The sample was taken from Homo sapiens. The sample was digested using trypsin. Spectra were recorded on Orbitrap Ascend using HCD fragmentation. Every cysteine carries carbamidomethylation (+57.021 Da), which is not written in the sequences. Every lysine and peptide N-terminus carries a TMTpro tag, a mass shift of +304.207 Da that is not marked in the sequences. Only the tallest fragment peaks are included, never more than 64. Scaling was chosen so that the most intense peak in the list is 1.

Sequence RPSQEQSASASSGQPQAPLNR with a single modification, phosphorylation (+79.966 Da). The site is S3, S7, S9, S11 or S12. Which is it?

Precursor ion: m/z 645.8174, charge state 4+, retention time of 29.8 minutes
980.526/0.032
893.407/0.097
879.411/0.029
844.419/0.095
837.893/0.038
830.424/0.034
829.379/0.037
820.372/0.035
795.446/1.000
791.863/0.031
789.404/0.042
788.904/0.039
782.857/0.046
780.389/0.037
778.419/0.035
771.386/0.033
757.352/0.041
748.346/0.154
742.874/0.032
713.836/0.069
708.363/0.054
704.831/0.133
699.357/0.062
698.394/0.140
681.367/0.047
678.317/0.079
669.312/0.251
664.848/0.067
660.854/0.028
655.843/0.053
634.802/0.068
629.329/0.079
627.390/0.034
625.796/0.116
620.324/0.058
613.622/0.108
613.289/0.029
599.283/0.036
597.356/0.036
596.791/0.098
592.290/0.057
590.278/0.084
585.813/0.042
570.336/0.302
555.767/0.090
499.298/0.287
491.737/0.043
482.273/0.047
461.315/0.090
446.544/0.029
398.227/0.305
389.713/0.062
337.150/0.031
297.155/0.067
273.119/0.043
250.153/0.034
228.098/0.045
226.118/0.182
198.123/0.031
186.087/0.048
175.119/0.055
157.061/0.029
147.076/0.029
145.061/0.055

The peptide is RPS[Phospho]QEQSASASSGQPQAPLNR, with the modification on S3. With the modification on S3 there is a fit to b5^2 at 491.737 and b6^2 at 555.767; with it on S7 there is not. With the modification on S3 there is a fit to b5^2 at 491.737, b6^2 at 555.767 and b8^2 at 634.802; with it on S9 there is not. A fit to b6^2 at 555.767, b9^2 at 678.317 and b10^2 at 713.836 is obtained with S3 and not with S11.

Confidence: 95%
Marked peaks: 145.061: internal SG; 175.119: y1; 186.087: internal GQ; 198.123: internal QP-CO; 226.118: internal QP; 250.153: y4^2; 273.119: internal SGQ; 297.155: internal PQA; 389.713: y7-NH3^2; 398.227: y7^2; 461.315: b1; 482.273: y4-NH3; 491.737: b5^2; 499.298: y4; 555.767: b6^2; 570.336: y5; 585.813: b8-H3PO4^2; 590.278: b7-H2O^2; 599.283: b7^2; 625.796: b8-H2O^2; 627.390: b3-H3PO4; 629.329: b9-H3PO4^2; 634.802: b8^2; 664.848: b10-H3PO4^2; 669.312: b9-H2O^2; 678.317: b9^2; 681.367: y6-NH3; 698.394: y6; 704.831: b10-H2O^2; 708.363: b11-H3PO4^2; 713.836: b10^2; 748.346: b11-H2O^2; 757.352: b11^2; 778.419: y7-NH3; 780.389: b13-H3PO4^2; 791.863: b12-H2O^2; 795.446: y7; 820.372: b13-H2O^2; 829.379: b13^2; 844.419: b14-H3PO4^2; 893.407: b14^2; 980.526: y9